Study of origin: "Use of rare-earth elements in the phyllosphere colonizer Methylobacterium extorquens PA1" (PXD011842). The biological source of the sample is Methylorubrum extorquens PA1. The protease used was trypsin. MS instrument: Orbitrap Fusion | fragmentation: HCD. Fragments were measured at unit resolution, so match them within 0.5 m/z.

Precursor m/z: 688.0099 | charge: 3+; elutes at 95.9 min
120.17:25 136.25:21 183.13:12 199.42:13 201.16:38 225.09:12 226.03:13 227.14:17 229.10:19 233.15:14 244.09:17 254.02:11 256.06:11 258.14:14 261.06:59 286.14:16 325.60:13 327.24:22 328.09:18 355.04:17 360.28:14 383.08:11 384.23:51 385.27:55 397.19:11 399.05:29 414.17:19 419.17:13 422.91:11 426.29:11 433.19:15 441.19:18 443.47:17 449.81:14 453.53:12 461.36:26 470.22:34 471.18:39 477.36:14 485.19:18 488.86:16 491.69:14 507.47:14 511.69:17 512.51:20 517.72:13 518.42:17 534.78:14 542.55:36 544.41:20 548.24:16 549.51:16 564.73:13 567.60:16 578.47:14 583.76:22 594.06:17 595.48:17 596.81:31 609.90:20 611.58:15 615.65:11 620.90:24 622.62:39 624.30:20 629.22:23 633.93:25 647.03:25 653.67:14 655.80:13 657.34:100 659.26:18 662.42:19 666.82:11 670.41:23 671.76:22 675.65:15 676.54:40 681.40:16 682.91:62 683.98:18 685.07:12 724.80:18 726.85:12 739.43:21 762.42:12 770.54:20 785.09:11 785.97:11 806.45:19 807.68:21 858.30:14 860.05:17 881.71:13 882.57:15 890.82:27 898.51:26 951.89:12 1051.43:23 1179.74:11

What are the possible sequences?
DIGAGPYDDFLQIDAPINK [0.99]

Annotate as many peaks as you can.
imm. F at 120.17, imm. Y at 136.25, a2 at 201.16, b2 at 229.10, a3 at 258.14, y2 at 261.06, b3 at 286.14, b5 at 414.17, y4 at 471.18, y5 at 542.55, b12++ at 647.03, y6 at 657.34, y7 at 770.54, y8 at 898.51, b10 at 1051.43

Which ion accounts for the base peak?
m/z 657.34 corresponds to y6, i.e. the last 6 residues (DAPINK), charge 1+.

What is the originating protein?
Probable periplasmic serine endoprotease DegP-like (degP, A0A1P8QMN7), residues 224 to 242 (other genes whose proteins hold it: 4).